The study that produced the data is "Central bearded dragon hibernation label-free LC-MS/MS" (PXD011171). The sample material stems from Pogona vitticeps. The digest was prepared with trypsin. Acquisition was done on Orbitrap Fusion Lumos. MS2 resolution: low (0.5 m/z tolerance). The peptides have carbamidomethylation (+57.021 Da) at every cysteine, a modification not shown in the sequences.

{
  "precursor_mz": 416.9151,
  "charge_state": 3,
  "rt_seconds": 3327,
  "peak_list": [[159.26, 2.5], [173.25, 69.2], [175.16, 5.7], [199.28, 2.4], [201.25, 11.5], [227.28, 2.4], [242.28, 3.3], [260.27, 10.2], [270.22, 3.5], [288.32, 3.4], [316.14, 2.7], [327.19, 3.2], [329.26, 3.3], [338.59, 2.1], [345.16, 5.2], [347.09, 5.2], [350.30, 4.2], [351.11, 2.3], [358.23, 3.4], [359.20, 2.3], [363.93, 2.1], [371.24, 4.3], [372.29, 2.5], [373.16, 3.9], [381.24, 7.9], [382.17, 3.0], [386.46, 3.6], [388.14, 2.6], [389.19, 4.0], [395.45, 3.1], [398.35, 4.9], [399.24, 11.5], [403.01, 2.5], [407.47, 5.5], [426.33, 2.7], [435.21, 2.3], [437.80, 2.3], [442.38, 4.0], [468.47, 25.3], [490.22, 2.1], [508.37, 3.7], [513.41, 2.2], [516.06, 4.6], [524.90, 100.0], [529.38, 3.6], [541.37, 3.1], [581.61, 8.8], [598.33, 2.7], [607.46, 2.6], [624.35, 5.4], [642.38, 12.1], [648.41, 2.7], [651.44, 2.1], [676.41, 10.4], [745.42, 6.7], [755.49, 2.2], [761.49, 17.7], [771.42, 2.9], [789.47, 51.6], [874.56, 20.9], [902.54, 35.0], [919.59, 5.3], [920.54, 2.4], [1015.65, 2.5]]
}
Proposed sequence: SLLGRDVTFLK
P(correct): 99%
Also possible: none found
Mods: none
Chemical formula: C57H97N15O16
Theoretical neutral mass: 1247.7238 Da
Error: -0.2 ppm
Bond coverage: 7 of 10
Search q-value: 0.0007
Organism: Pogona vitticeps
Measured neutral mass: 1247.723 Da
Order taken from the database: G4-D6, L10-K11
Peak annotations:
- y9++, 524.90
- a2, 173.25
- y8++, 468.47
- b6, 642.38
- b2, 201.25
- y2, 260.27
- y10++, 581.61
- y3, 407.47
- y4, 508.37
- y2-H2O, 242.28
- y5, 607.46